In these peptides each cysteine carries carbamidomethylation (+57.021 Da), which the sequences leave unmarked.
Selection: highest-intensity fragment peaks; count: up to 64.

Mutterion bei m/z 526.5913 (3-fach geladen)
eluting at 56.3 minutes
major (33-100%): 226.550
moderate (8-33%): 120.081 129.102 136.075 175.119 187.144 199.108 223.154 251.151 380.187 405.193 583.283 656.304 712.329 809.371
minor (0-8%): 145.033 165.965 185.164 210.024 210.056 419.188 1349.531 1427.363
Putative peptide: HIEFELPEGTSYR - 0.99
PTMs: none
Intensity explained: 53%
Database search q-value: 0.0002
Protein: Cytochrome P450 oxidoreductase OrdA-like protein (FOMPIDRAFT_152196, S8E679)
Location: 697-709
Measured neutral mass: 1576.752 Da
Residues whose order the peaks leave open: H1-I2, F4-E5, G9-Y12
Matched peaks: y7 (809.37) | imm F (120.08) | y6 (712.33) | y5 (583.28) | b5 (656.30) | imm Y (136.08) | b2 (251.15) | y1 (175.12) | a2 (223.15) | y7²⁺ (405.19) | b3 (380.19)

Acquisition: Sample: Fomitopsis pinicola. For digestion, trypsin was used. The peptides were measured on Orbitrap Exploris 480.